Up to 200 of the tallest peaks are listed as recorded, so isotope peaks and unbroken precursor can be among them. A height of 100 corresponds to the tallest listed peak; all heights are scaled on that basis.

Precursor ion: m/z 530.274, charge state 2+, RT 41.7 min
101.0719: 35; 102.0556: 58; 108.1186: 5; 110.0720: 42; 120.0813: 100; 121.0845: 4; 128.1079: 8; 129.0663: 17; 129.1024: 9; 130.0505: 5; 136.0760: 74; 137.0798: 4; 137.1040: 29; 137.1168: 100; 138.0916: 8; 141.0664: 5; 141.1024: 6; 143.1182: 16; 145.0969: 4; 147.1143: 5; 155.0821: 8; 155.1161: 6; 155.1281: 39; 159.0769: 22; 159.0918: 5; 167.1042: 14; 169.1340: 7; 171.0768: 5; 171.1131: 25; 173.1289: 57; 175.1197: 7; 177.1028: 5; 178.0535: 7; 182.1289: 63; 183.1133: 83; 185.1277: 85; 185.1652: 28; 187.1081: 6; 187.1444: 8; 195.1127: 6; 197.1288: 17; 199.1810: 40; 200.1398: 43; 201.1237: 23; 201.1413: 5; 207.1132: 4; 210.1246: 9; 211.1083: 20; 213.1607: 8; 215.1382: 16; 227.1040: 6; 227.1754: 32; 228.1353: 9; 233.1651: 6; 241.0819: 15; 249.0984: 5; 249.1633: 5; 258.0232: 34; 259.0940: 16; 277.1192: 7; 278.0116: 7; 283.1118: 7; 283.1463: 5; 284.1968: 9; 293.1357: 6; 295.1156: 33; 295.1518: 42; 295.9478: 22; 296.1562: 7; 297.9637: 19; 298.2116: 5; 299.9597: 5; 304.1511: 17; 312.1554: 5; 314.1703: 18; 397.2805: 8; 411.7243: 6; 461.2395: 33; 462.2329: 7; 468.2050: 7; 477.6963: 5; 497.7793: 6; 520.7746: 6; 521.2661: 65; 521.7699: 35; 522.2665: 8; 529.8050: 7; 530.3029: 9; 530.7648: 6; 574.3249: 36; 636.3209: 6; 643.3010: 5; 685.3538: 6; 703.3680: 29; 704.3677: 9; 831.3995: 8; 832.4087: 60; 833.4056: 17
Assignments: 185.1277 = y1 | 314.1703 = y2 | 461.2395 = y3 | 574.3249 = y4 | 703.3680 = y5 | 832.4087 = y6 | 228.1353 = b2 | 685.3538 = y5-H2O | 210.1246 = b2-H2O | 211.1083 = b2-NH3 | 468.2050 = b4-H2O | 101.0719 = a1 | 200.1398 = a2 | 521.2661 = p-H2O++ | 102.0556 = Imm-E | 120.0813 = Imm-F | 121.0845 = Imm-F isotope | 201.1413 = a2 isotope | 521.7699 = p-H2O++ isotope | 522.2665 = p-H2O++ 2nd isotope | 704.3677 = y5 isotope | 833.4056 = y6 isotope
Top hit: QVEELFER(+10.01) (0.99)
Chemical formula: C40[13C]6H72N8[15N]4O16 | Calculated monoisotopic mass: 1058.5272 Da | Matched intensity: 36% | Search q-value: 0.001 | Protein match: General transcription factor II-I (GTF2I, P78347) | Position in protein: 364-371

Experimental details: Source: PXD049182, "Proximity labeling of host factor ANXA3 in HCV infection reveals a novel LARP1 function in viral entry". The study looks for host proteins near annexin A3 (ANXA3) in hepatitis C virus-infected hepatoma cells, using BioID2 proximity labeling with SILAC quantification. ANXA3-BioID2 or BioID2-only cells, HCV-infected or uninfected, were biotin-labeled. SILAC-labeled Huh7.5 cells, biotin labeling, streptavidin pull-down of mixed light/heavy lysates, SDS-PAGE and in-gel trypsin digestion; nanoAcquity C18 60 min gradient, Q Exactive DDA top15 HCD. Conditions of this sample: organism: Homo sapiens; hepatitis C virus; strain: Huh7.5; material: cell lysate streptavidin pull-down; extract: biotinylated proteins, streptavidin enrichment, in-gel trypsin digest. Enzyme: trypsin. Setup: Q Exactive, HCD.